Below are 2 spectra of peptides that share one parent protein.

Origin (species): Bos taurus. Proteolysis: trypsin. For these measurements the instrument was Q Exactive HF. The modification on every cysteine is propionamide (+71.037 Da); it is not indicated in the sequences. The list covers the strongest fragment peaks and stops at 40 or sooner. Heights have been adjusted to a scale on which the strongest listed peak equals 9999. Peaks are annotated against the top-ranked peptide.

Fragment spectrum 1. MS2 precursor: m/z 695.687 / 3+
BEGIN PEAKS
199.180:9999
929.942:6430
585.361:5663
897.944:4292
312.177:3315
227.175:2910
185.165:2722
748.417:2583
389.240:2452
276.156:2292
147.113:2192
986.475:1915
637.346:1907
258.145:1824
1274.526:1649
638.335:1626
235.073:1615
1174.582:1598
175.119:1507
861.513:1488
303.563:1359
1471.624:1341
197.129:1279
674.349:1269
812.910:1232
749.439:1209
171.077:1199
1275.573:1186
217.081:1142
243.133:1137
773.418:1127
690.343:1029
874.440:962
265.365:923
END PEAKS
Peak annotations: 147.113 = y1+, 197.129 = internal PV, 199.180 = a2+, 227.175 = b2+, 235.073 = internal SM[Oxidation], 243.133 = internal EL, 258.145 = y2-H2O+, 276.156 = y2+, 389.240 = y3+, 585.361 = y5+, 812.910 = y13++, 861.513 = y7+, 897.944 = y15-CH4SO++, 929.942 = y15++
Ranked matches:
  IISM[Oxidation]FEDDKELYPVIEK (99%)

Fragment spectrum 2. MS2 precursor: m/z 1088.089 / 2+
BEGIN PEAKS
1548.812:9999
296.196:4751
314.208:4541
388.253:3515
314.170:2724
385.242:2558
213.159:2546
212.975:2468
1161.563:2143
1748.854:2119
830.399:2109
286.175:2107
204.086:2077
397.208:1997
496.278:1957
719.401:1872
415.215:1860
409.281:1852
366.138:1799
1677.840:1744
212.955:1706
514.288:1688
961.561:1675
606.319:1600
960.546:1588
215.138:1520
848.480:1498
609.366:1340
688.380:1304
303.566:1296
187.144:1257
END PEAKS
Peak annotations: 187.144 = internal TI-CO, 213.159 = b2+, 215.138 = internal TI, 286.175 = internal TIA, 296.196 = b3-H2O+, 314.170 = internal IAE, 314.208 = b3+, 385.242 = internal VTIA, 388.253 = y3+, 409.281 = b4-H2O+, 415.215 = internal TIAE, 606.319 = y4+, 609.366 = b6-H2O+, 719.401 = y5+, 960.546 = y7+, 1548.812 = y12+, 1677.840 = y13+, 1748.854 = y14+
Ranked matches:
  IVTIAEPFNTELQLW[Dioxidation]QIK (90%)

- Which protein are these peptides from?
  Glutamyl aminopeptidase (ENPEP, Q32LQ0).

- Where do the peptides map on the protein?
  IISMFEDDKELYPVIEK (703-719), IVTIAEPFNTELQLWQIK (893-910).

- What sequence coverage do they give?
  4% of the sequence (35 out of 956 residues).